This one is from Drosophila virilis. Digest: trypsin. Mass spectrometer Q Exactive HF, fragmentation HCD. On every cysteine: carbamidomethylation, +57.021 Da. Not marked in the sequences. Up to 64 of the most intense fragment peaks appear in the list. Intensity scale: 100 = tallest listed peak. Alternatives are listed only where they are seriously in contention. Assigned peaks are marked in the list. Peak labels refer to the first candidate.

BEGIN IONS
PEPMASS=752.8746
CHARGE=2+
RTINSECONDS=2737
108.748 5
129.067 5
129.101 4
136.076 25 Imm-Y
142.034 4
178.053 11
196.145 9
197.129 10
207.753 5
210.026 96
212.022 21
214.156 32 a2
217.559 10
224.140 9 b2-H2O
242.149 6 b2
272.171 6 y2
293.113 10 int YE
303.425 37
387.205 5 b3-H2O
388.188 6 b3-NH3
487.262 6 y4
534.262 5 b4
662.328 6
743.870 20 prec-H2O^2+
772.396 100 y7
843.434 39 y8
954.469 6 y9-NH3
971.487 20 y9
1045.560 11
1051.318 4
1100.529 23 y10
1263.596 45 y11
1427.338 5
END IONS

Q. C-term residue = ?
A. Arginine (R)

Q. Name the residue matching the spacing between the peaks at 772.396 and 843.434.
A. For a gap of 71.038, the match is alanine (A), with residue mass 71.037.

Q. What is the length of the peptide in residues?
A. Residue count: 13.

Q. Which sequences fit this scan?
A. QIYEQAPSTSQPR
ID confidence: 99%

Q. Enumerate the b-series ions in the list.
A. b2 and b4.